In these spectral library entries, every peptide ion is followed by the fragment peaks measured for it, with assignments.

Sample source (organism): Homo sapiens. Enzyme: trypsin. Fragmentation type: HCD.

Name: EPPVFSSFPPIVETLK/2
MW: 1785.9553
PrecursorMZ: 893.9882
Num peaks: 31
129.667 9
162.503 7
169.134 85 PV-CO internal
181.097 9
197.129 31 PV internal
199.108 24 a2
205.918 8
209.092 11 b2-H2O
302.029 17
306.147 20 b3-H2O
326.170 15
327.169 8
377.218 42
405.215 62 b4-H2O
426.471 10
490.290 11 y4
491.246 9
552.281 36 b5-H2O
639.319 13 b6-H2O
723.955 11
829.460 18 y15++
896.545 100 y8
1043.609 19 y9
1107.513 12
1130.642 22 y10
1217.682 62 y11
1218.663 30
1364.742 36 y12
1526.572 9
1560.852 17 y14
1792.133 11
Probability correct: 0.99